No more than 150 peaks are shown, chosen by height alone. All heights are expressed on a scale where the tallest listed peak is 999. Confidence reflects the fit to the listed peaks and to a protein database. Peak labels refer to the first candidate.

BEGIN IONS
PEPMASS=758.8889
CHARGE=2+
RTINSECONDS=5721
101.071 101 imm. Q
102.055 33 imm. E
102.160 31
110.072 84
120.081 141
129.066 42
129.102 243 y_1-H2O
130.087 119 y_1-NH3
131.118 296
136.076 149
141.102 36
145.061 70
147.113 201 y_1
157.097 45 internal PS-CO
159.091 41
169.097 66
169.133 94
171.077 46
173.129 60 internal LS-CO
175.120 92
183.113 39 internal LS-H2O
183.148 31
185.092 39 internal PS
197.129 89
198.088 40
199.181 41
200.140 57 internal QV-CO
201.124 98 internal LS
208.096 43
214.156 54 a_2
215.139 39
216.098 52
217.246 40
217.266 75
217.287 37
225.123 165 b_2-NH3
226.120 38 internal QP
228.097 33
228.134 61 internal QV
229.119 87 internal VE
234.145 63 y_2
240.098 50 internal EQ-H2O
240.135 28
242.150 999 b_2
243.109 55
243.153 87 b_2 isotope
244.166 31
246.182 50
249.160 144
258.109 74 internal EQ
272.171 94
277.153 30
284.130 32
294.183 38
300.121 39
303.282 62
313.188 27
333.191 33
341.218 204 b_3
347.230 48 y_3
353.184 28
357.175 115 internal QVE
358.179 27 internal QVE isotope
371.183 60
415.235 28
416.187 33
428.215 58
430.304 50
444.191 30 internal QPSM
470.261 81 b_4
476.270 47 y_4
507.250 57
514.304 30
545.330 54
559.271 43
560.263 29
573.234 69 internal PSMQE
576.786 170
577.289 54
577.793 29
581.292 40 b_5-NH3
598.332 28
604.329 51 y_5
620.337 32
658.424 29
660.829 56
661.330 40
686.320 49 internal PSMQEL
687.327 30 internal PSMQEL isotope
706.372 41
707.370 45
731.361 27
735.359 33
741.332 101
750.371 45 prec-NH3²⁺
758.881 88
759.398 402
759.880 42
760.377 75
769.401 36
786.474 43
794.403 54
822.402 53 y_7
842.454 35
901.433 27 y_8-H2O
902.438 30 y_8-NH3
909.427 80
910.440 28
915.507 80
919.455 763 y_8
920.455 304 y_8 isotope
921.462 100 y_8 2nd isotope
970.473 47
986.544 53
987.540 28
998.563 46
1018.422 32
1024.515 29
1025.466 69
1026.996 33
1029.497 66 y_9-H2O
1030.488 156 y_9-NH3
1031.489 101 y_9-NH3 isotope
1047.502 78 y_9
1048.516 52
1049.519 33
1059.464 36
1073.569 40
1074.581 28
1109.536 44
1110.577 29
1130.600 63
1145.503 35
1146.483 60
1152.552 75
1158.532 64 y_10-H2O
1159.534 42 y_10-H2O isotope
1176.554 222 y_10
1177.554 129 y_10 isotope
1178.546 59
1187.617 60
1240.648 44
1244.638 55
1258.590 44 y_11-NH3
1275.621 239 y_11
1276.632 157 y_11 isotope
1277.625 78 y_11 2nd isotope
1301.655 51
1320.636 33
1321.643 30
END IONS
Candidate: LQVEQPSMQELSK
Confidence: 99%
Other contenders: n/a
Calculated monoisotopic mass: 1515.7603 Da
Mass error: +1.9 ppm
Explained intensity: 52%
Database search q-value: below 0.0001
Source protein: Nesprin-1 (SYNE1, Q8NF91)
Species: Homo sapiens
Measured neutral mass: 1515.763 Da
Order not shown by the fragments: L1-Q2, S7-M8

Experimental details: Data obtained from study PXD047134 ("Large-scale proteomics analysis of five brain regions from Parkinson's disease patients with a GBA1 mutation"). Origin (species): Homo sapiens. Experimental condition: material: brain tissue; clinical group: idiopathic Parkinson's disease. Proteolytic enzyme: trypsin. These are HCD spectra acquired on Q Exactive HF.